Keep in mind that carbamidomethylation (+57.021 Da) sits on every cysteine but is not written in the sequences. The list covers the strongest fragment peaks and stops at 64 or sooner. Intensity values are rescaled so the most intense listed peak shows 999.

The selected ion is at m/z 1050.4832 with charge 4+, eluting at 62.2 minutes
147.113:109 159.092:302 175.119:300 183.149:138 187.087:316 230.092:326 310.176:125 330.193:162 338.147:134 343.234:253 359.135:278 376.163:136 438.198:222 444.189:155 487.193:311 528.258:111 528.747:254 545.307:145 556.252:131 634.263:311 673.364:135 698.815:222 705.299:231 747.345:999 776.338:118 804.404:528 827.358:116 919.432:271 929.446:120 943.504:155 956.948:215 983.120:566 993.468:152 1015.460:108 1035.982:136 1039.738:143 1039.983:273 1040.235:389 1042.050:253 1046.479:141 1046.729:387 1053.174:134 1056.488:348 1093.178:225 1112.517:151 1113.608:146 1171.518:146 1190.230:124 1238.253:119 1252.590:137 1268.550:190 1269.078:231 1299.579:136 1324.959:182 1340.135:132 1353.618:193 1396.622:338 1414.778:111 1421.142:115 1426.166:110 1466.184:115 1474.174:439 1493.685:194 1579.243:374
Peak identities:
  175.119 y1
  545.307 y5
  673.364 y6
  804.404 y7
  919.432 y8
  1056.488 y9
  528.747 y9²⁺
  1171.518 y10
  1299.579 y11
  1396.622 y12
  698.815 y12²⁺
  827.358 y14²⁺
  1474.174 y28²⁺
  983.120 y28³⁺
  1579.243 y30²⁺
  1053.174 y30³⁺
  1238.253 y35³⁺
  230.092 b1
  359.135 b2
  487.193 b3
  634.263 b4
  705.299 b5
  776.338 b6
  1493.685 b13
  747.345 b13²⁺
  1353.618 b25²⁺
  338.147 int AEH
  438.198 int PPQD
  159.092 immonium W
Peptide call: [Carbamyl]-WEQFAAEHPLPGSGLPTDRDLGGACPPQDHDMQGLAER
Confidence: 0.99
Error: +0.4 ppm; Explained intensity: 57%; Stretches of unproven order: E7-H8, P9-L10, P11-S13, G14-A24, G34-E37

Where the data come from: Sample: Homo sapiens. Experimental condition: clinical group: histologically normal; time: adult; material: CD4+ T cells; extract: basic reversed-phase peptide fractionation; method: basic reversed-phase fractionation, LTQ Orbitrap Elite; fraction: 10. Enzyme used for proteolysis: trypsin. Fragmentation used: HCD.